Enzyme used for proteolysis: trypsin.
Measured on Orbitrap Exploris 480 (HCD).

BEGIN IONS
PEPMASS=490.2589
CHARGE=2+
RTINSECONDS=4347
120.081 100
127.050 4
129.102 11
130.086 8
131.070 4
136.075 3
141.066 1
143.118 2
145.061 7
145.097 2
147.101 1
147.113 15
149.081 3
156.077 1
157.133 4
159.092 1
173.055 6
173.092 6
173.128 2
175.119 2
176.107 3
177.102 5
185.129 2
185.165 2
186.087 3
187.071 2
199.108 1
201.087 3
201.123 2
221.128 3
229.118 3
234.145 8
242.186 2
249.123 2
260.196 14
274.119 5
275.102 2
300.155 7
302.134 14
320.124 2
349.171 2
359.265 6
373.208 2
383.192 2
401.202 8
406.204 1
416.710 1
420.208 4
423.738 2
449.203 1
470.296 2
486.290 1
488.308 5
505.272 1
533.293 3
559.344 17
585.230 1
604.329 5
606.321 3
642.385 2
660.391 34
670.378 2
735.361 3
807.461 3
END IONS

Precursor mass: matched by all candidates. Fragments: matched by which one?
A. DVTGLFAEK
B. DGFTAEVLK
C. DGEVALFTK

DGFTAEVLK, labeled B.

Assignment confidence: 0.99
Annotated peaks: {"y1": 147.113, "y2": 260.196, "y3": 359.265, "y4": 488.308, "y5": 559.344, "y6": 660.391, "y7": 807.461, "b2": 173.055, "b3": 320.124, "y1-H2O": 129.102, "y1-NH3": 130.086, "y2-H2O": 242.186, "y4-H2O": 470.296, "y6-H2O": 642.385, "y8-H2O²⁺": 423.738, "a2": 145.061, "internal TA-CO": 145.097, "internal TA": 173.092, "internal AE": 201.087, "internal EV-CO": 201.123, "internal FT-CO": 221.128, "internal EV": 229.118, "internal FT": 249.123, "internal AEV": 300.155, "internal TAE": 302.134, "internal TAEV": 401.202, "internal FTAE": 449.203, "immonium F": 120.081}